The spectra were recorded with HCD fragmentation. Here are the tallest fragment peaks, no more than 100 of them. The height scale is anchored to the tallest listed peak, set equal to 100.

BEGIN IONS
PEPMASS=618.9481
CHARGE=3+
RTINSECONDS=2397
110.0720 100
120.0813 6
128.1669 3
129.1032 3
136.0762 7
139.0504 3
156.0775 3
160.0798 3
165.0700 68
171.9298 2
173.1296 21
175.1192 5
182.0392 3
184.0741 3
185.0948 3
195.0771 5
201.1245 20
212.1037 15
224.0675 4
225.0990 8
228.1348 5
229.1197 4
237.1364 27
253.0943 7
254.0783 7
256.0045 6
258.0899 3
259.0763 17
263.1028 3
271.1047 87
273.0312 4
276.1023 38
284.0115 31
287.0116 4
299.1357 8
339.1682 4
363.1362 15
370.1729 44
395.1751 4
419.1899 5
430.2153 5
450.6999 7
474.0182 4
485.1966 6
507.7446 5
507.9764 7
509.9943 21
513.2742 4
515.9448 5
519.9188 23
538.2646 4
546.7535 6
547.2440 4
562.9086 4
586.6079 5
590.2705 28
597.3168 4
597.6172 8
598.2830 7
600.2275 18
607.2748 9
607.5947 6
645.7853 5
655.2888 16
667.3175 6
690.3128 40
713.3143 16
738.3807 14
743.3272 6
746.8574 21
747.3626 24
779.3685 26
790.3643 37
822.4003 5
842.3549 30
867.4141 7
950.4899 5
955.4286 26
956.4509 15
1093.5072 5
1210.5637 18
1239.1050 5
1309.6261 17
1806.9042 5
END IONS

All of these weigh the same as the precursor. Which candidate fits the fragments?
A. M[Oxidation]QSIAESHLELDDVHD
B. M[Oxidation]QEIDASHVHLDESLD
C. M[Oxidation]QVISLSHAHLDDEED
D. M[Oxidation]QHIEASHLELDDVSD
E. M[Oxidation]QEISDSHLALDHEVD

Best fit: A
b and y ion matches: 16 for A, 2 for B, 2 for C, 3 for D and 2 for E.

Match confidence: secure, 99%
Identified fragments:
immonium H	110.0720
SI-CO internal	173.1296
SI internal	201.1245
b2-CH4SO	212.1037
SH internal	225.0990
LD internal	229.1197
VH internal	237.1364
y2-H2O	253.0943
b2-H2O	258.0899
b2-NH3	259.0763
y2	271.1047
b2	276.1023
b3-CH4SO	299.1357
b3	363.1362
y3	370.1729
b8^2+	450.6999
y4	485.1966
y9^2+	546.7535
y10^2+	590.2705
precursor-CH4SO^3+	597.6172
y5	600.2275
y11-H2O^2+	645.7853
y12^2+	690.3128
y6	713.3143
b13^2+	743.3272
y13^2+	746.8574
y13^2+ isotope	747.3626
y14^2+	790.3643
y7	842.3549
y8	955.4286